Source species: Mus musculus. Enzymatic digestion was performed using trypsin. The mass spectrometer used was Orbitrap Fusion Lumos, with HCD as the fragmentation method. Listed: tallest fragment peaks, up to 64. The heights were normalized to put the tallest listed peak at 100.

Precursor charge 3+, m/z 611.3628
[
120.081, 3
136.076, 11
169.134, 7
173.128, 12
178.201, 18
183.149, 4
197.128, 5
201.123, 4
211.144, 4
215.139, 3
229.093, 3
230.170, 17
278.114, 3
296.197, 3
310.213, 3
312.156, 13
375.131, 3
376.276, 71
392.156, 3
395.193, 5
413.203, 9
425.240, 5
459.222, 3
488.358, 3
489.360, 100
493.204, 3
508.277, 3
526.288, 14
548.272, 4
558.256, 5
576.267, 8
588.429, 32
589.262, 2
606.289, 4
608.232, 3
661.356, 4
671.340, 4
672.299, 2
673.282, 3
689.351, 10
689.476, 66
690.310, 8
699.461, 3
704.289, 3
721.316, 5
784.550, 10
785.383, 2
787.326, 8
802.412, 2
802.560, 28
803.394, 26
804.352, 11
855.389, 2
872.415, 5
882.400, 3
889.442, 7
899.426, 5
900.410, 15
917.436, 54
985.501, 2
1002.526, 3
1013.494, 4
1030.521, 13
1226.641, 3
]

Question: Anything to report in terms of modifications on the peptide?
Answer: Yes, this peptide has a TMT 6/10/11-plex tag on K14.

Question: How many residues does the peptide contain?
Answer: A total of 14 residues.

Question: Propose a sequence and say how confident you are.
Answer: IPVDTYNNILTVLK[+229.1629]
How sure: 0.98
Close rivals: none in contention

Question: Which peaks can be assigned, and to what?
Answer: 376.276 is y1, 489.360 is y2, 588.429 is y3, 689.476 is y4, 802.560 is y5, 211.144 is b2, 310.213 is b3, 425.240 is b4, 526.288 is b5, 689.351 is b6, 803.394 is b7, 917.436 is b8, 1030.521 is b9, 784.550 is y5-H2O, 508.277 is b5-H2O, 671.340 is b6-H2O, 785.383 is b7-H2O, 899.426 is b8-H2O, 900.410 is b8-NH3, 1013.494 is b9-NH3, 1226.641 is b11-H2O, 183.149 is a2, 661.356 is a6, 889.442 is a8, 1002.526 is a9, 169.134 is int(PV-CO), 173.128 is int(TV-CO), 197.128 is int(PV), 201.123 is int(TV), 215.139 is int(LT), 229.093 is int(NN), 278.114 is int(YN), 312.156 is int(PVD), 392.156 is int(YNN), 413.203 is int(PVDT), 493.204 is int(TYNN), 576.267 is int(PVDTY), 690.310 is int(PVDTYN), 136.076 is immonium Y, 230.170 is whole tag